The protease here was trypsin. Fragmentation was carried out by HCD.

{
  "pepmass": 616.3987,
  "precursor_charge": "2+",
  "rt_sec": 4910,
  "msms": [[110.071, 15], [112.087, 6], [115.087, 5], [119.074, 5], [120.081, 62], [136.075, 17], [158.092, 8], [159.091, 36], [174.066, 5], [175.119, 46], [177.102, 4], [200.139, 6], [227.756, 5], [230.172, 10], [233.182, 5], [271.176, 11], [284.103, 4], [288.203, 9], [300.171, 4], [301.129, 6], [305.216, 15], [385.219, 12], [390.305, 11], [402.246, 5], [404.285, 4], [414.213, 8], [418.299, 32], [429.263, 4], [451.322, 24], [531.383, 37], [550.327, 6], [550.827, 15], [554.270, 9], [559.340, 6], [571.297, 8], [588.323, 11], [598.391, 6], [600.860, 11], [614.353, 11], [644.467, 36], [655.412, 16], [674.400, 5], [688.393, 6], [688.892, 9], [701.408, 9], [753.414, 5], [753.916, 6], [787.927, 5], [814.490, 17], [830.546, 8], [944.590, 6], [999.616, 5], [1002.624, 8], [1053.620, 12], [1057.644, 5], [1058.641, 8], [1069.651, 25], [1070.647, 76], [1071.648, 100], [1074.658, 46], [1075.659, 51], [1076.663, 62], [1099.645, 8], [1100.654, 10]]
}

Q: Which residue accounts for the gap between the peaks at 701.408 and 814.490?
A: The distance between the peaks is 113.082, which fits the residue mass of leucine or isoleucine (L/I), 113.084.

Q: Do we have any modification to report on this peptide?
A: Yes, record a TMTpro tag on the N-terminus.

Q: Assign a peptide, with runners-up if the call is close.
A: [TMTpro]-IIIWNLR
Chance of being right: 99%

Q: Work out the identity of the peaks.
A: y1 at 175.12, y2 at 288.20, y3 at 402.25, y4 at 588.32, y5 at 701.41, y6 at 814.49, b1 at 418.30, b2 at 531.38, b3 at 644.47, b4 at 830.55, b5 at 944.59, y1-17 at 158.09, y2-17 at 271.18, y3-17 at 385.22, y4-17 at 571.30, a1 at 390.31, int IWN at 414.21, R-17 immonium at 112.09, W immonium at 159.09, cleaved tag at 305.22

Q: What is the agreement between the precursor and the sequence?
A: Theoretical m/z 616.3959; mass error +4.5 ppm.